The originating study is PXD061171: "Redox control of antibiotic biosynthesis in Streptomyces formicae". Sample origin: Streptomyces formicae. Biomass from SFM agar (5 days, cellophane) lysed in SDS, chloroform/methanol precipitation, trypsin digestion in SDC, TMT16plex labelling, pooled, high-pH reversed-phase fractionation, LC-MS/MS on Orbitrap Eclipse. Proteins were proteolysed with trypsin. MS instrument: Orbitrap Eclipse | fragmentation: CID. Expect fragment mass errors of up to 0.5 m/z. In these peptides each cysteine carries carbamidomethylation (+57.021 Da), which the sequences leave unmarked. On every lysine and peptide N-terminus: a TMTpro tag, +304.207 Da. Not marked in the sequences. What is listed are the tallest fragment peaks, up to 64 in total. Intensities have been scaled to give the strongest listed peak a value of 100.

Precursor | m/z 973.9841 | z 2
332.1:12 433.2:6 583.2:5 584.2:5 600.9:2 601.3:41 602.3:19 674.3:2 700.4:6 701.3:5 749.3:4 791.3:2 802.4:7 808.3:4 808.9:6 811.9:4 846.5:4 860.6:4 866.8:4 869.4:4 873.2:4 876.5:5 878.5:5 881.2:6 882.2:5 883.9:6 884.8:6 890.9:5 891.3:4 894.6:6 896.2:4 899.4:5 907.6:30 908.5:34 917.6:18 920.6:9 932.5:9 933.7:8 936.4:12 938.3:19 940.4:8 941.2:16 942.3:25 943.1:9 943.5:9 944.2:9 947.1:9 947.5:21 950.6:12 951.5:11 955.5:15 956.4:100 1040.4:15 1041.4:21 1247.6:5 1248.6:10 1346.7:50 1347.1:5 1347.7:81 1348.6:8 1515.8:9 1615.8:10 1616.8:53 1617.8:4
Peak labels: 332.1: y3 +PES; 601.3: y6 +PAT; 700.4: y7 +V; 943.5: y10 +GGE; 1040.4: y11 +P; 749.3: b4; 907.6: b6 +SA; 1247.6: b10; 1346.7: b11 +V; 1615.8: b14 +PAT; 583.2: y6-H2O; 602.3: y6+i
Sequences that fit:
* QTSQSAPGGEVPATPES - 90%
Monoisotopic mass: 1945.9554 Da
Precursor mass error: -0.9 ppm
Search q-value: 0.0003
Protein match: Transcriptional regulator, MarR family (KY5_5098c, A0A291QF24)
Position in protein: 156-172
Observed mass: 1945.954 Da